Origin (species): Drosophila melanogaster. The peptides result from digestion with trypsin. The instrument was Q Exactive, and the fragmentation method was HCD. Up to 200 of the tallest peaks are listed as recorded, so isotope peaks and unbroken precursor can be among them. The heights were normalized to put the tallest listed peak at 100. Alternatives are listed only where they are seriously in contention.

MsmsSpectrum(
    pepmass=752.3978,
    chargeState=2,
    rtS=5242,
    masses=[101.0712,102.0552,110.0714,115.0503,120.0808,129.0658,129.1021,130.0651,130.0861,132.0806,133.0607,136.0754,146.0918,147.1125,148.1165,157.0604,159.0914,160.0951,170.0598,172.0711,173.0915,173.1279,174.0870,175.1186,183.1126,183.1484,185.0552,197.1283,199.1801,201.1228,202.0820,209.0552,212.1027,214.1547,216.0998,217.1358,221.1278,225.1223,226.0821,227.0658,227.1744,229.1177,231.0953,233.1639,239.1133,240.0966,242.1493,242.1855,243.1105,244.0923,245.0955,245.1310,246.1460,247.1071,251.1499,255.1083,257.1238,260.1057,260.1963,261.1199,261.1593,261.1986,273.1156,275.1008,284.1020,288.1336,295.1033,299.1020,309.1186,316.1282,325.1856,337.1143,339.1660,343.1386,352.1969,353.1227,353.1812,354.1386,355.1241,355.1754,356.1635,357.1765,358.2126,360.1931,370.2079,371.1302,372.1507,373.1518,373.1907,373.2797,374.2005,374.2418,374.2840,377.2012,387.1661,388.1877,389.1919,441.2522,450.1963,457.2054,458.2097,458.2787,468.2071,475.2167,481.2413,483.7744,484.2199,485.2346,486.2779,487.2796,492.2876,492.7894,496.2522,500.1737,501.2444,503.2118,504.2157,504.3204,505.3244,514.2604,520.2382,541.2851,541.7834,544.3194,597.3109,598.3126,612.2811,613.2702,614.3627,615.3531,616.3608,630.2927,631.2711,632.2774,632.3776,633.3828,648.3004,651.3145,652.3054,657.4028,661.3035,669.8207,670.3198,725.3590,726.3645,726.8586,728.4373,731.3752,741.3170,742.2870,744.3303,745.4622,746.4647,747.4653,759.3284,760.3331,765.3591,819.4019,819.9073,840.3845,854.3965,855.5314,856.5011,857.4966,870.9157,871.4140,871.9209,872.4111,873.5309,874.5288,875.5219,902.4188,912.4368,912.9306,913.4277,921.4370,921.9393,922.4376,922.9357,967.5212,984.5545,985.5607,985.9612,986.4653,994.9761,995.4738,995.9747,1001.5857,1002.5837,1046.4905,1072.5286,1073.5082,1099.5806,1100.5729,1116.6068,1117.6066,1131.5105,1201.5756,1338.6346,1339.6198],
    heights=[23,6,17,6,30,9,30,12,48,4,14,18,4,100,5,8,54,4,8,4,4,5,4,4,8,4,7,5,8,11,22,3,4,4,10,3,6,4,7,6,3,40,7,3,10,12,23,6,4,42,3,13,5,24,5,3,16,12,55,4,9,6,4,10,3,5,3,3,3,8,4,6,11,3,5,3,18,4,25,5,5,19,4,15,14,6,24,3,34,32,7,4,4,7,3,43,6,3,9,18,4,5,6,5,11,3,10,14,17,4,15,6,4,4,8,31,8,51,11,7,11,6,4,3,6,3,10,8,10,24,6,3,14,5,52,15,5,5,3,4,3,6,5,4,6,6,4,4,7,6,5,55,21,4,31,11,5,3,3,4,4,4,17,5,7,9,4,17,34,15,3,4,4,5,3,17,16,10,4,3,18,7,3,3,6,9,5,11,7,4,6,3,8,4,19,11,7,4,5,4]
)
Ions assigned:
147.11,y1+
260.20,y2+
373.28,y3+
504.32,y4+
632.38,y5+
745.46,y6+
1001.59,y8+
1116.61,y9+
615.35,y10++
275.10,b2+
388.19,b3+
503.21,b4+
631.27,b5+
759.33,b6+
872.41,b7+
1131.51,b9+
129.10,y1-H2O+
130.09,y1-NH3+
242.19,y2-H2O+
728.44,y6-NH3+
856.50,y7-NH3+
984.55,y8-NH3+
1099.58,y9-NH3+
741.32,b6-H2O+
854.40,b7-H2O+
247.11,a2+
360.19,a3+
475.22,a4+
199.18,internal LI-CO
201.12,internal LD-CO
214.15,internal QI-CO
217.14,internal ML-CO
227.17,internal LI
229.12,internal LD
242.15,internal QI
244.09,internal DQ
245.13,internal ML
257.12,internal QQ
260.11,internal QM
357.18,internal LDQ
358.21,internal MLI
370.21,internal QQI
372.15,internal DQQ
373.19,internal IQM
485.23,internal LDQQ
501.24,internal QIQM
520.24,internal YLDQ
101.07,immonium Q
136.08,immonium Y
148.12,y1+ M+1
245.10,internal DQ M+1
261.20,y2+ M+1
373.15,internal DQQ M+1
374.28,y3+ M+1
389.19,b3+ M+1
504.22,b4+ M+1
505.32,y4+ M+1
632.28,b5+ M+1
633.38,y5+ M+1
746.46,y6+ M+1
747.47,y6+ M+2
760.33,b6+ M+1
985.56,y8-NH3+ M+1
1002.58,y8+ M+1
1117.61,y9+ M+1
Putative peptide: [-17.0265]-QYLDQQIQMLIK
Probability correct: 0.99
Lower-ranked matches: none close
Molecular formula: C68H110N16O20S
Calculated monoisotopic mass: 1502.7803 Da
Precursor mass error: +0.5 ppm
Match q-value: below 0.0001
Observed mass: 1502.781 Da